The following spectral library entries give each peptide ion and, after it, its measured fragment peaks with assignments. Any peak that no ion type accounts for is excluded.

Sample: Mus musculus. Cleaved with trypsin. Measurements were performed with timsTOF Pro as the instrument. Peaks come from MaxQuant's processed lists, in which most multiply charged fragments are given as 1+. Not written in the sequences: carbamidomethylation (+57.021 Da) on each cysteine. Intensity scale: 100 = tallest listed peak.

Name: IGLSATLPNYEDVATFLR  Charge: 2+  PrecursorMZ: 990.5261
258.143 2 internal GLS
329.180 3 internal GLSA
414.269 1 a5
435.271 1 y3
442.264 3 b5
515.315 3 a6
525.303 20 b6-H2O
536.321 2 y4
543.312 16 b6
607.356 4 y5
628.401 10 a7
638.386 23 b7-H2O
656.396 27 b7
706.419 3 y6
867.492 1 b9
950.493 2 y8
1113.559 1 y9
1324.651 36 y11
1437.742 4 y12
1538.786 1 y13
1980.041 100 precursor
Assignment confidence: 99%

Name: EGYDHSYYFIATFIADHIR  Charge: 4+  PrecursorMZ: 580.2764
425.260 11 y3
433.244 6 internal FIAT
436.245 8 y7^2
437.214 6 internal IADH
486.764 6 y8^2
540.286 18 y4
584.210 12 b5-H2O
611.325 100 y5
671.235 12 b6-H2O
689.252 8 b6
724.409 77 y6
834.305 26 b7-H2O
852.323 5 b7
871.474 35 y7
972.523 12 y8
997.364 18 b8-H2O
1015.374 12 b8
1025.550 22 y9-H2O
1043.559 53 y9
1144.438 6 b9-H2O
1156.644 10 y10
Assignment confidence: 99%